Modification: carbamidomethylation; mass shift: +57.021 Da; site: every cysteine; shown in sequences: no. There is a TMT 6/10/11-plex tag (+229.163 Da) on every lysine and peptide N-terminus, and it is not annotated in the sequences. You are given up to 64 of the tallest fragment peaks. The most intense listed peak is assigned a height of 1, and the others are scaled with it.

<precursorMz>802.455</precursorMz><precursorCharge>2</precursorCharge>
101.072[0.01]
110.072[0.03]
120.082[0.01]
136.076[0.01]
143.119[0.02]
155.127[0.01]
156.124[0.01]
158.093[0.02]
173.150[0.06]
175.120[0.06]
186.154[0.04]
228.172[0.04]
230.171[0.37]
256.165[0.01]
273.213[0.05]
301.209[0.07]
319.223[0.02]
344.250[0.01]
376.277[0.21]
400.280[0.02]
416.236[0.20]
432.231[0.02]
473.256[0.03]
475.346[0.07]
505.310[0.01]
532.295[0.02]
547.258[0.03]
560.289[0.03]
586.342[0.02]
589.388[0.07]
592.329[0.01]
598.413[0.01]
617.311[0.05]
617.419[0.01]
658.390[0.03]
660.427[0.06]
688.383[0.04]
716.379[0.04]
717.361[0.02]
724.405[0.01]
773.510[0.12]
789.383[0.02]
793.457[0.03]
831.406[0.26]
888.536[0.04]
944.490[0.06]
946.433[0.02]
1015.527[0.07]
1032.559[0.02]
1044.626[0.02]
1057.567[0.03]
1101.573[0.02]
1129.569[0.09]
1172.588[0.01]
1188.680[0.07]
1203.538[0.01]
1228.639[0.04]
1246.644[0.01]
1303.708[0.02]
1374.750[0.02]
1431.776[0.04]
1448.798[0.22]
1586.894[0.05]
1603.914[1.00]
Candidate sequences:
  ADGSGVDLANVK: 0.99
Mods: only the fixed ones; Theoretical neutral mass: 1602.8983 Da; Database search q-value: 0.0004; Protein: Electron transfer flavoprotein subunit beta (fixA, Q0KDG0); Protein's organism: Cupriavidus necator; Neutral mass: 1602.895 Da; Residues the ladder does not order: none
Peak identities:
101.072[0.01] n/a
110.072[0.03] n/a
120.082[0.01] n/a
136.076[0.01] n/a
143.119[0.02] n/a
155.127[0.01] n/a
156.124[0.01] n/a
158.093[0.02] n/a
173.150[0.06] n/a
175.120[0.06] n/a
186.154[0.04] n/a
228.172[0.04] n/a
230.171[0.37] whole tag
256.165[0.01] n/a
273.213[0.05] a1
301.209[0.07] b1
319.223[0.02] n/a
344.250[0.01] n/a
376.277[0.21] y1
400.280[0.02] n/a
416.236[0.20] b2
432.231[0.02] n/a
473.256[0.03] b3
475.346[0.07] y2
505.310[0.01] n/a
532.295[0.02] a4
547.258[0.03] n/a
560.289[0.03] b4
586.342[0.02] n/a
589.388[0.07] y3
592.329[0.01] n/a
598.413[0.01] n/a
617.311[0.05] b5
617.419[0.01] n/a
658.390[0.03] n/a
660.427[0.06] y4
688.383[0.04] a6
716.379[0.04] b6
717.361[0.02] n/a
724.405[0.01] n/a
773.510[0.12] y5
789.383[0.02] n/a
793.457[0.03] prec-H2O++
831.406[0.26] b7
888.536[0.04] y6
944.490[0.06] b8
946.433[0.02] n/a
1015.527[0.07] b9
1032.559[0.02] n/a
1044.626[0.02] y8
1057.567[0.03] n/a
1101.573[0.02] a10
1129.569[0.09] b10
1172.588[0.01] n/a
1188.680[0.07] y10
1203.538[0.01] n/a
1228.639[0.04] b11
1246.644[0.01] n/a
1303.708[0.02] y11
1374.750[0.02] n/a
1431.776[0.04] n/a
1448.798[0.22] n/a
1586.894[0.05] n/a
1603.914[1.00] prec

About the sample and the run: Sample from Cupriavidus necator H16. Recorded for this sample: strain: H16; material: cells. The protease here was trypsin. The mass spectrometer used for acquisition was Q Exactive. Fragment peaks have been charge-reduced to 1+ wherever their charge could be determined.